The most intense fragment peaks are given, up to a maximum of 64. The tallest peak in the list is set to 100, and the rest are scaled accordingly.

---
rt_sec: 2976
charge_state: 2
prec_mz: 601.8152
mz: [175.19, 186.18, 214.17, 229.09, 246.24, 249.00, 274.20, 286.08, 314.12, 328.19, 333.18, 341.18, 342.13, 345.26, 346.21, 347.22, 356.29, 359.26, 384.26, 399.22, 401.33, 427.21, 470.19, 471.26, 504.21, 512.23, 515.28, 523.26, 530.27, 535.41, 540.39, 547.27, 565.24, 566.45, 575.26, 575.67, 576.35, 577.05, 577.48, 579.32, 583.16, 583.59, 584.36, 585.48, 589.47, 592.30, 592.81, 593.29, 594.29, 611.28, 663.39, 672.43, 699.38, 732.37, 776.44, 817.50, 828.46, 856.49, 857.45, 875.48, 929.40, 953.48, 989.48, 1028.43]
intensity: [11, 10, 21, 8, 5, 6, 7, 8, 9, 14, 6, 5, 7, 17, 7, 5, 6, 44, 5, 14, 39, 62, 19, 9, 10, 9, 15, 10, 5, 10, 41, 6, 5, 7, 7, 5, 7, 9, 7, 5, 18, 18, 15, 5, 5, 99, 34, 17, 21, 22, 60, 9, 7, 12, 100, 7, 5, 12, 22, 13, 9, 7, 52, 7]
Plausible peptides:
1. NVNVIAGC[Carbamidomethyl]TVR [firm, 99%]
PTMs: carbamidomethylation on C8
Monoisotopic mass: 1201.6237 Da
Share of listed intensity explained: 60%
From protein: ShK domain-containing protein (AB1Y20_021899, A0AB34JGU2)
Organism: Prymnesium parvum
Peaks accounted for: 175.19 = y1 | 274.20 = y2 | 535.41 = y4 | 592.30 = y5 | 663.39 = y6 | 776.44 = y7 | 875.48 = y8 | 989.48 = y9 | 214.17 = b2 | 328.19 = b3 | 427.21 = b4 | 540.39 = b5 | 611.28 = b6 | 828.46 = b8 | 929.40 = b9 | 1028.43 = b10 | 575.26 = y5-NH3 | 857.45 = y8-H2O | 523.26 = b5-NH3 | 594.29 = b6-NH3 | 186.18 = a2 | 399.22 = a4 | 592.81 = p-H2O^2+

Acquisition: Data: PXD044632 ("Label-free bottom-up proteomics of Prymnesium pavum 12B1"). Sample: Prymnesium parvum. Recorded for this sample: strain: 12B1; material: lyophilized cell pellet; extract: tryptic peptides (urea/SDS lysate). enzyme=trypsin. These are CID spectra acquired on Orbitrap Fusion. Fragment masses are of low resolution, good to about 0.5 m/z.